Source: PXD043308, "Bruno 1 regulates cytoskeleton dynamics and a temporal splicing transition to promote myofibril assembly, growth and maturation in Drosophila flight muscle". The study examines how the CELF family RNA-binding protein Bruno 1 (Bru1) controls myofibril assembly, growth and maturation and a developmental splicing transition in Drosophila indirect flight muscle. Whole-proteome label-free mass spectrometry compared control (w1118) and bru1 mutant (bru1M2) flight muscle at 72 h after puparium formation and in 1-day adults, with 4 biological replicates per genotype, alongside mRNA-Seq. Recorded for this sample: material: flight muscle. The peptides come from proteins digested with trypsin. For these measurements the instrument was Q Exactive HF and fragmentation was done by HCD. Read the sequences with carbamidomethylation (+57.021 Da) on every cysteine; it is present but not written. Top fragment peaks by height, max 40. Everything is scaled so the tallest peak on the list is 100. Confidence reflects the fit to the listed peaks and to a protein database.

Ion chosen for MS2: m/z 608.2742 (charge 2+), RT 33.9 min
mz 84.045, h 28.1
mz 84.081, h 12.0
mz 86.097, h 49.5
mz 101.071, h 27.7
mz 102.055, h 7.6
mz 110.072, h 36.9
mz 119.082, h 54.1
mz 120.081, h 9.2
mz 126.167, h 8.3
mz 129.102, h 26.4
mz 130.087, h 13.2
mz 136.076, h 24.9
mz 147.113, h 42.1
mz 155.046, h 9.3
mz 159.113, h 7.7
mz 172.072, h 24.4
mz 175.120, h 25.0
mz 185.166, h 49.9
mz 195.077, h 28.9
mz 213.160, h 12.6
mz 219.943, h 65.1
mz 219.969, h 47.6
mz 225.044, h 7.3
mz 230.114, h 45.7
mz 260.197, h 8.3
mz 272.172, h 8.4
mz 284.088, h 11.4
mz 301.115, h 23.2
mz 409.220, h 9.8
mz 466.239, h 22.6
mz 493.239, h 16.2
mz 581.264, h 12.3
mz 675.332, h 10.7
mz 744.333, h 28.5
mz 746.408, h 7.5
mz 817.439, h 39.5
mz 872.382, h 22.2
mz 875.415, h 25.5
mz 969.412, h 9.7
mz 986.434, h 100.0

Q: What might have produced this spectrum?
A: TQNQYDQYR 99%

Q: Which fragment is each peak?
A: 84.045 -> imm(Q-NH3), 101.071 -> imm(Q), 136.076 -> imm(Y), 175.120 -> y1, 230.114 -> b2, 466.239 -> y3, 581.264 -> y4, 744.333 -> y5, 872.382 -> y6, 969.412 -> y7-NH3, 986.434 -> y7